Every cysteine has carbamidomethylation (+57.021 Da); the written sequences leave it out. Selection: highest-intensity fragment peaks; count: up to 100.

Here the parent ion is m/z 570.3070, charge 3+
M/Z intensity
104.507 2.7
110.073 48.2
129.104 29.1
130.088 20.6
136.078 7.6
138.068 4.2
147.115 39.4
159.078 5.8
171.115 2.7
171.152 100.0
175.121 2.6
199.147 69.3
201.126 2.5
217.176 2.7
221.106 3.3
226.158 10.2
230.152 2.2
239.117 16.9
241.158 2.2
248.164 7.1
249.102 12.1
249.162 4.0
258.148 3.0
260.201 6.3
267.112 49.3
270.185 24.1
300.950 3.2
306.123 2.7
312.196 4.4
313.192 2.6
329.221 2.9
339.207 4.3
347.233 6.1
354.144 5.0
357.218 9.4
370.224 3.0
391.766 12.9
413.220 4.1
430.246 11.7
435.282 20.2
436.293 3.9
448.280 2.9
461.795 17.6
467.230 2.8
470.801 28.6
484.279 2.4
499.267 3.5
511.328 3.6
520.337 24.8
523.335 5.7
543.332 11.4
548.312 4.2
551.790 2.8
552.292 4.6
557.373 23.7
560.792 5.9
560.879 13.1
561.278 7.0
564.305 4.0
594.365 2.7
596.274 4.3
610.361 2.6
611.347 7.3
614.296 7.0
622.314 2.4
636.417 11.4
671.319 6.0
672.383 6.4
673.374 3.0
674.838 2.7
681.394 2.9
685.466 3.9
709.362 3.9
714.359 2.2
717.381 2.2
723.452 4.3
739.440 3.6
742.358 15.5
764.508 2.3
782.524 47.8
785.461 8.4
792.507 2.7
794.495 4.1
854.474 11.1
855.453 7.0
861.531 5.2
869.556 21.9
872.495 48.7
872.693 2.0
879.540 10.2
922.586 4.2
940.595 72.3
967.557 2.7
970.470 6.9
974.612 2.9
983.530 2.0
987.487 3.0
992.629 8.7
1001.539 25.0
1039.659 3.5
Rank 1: VRQDN[Deamidated]GALDKYSITK (90%)
Explained intensity: 17% | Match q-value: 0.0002 | Protein: DNA-directed RNA polymerase subunit beta (rpoB, A0AAW8RC42) | Location: 699-713 | Species: Carnobacterium divergens
What each peak is: 129.10 is y1-H2O | 130.09 is y1-NH3 | 136.08 is imm. Y | 147.12 is y1 | 230.15 is y2-H2O | 248.16 is y2 | 370.22 is y6²⁺ | 448.28 is y4 | 484.28 is y8²⁺ | 499.27 is b4 | 548.31 is y10²⁺ | 564.31 is p-H2O³⁺ | 611.35 is y5 | 614.30 is b5 | 622.31 is b11-H2O²⁺ | 671.32 is b6 | 674.84 is b12²⁺ | 714.36 is a7 | 739.44 is y6 | 742.36 is b7 | 854.47 is y7 | 967.56 is y8 | 970.47 is b9

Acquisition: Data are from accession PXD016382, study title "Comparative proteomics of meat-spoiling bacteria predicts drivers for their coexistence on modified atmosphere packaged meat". Experimental condition: material: bacterial cells; medium: meat simulation medium; time: exponential growth phase. Proteolysis: trypsin. Spectra were recorded on Q Exactive HF-X using HCD fragmentation.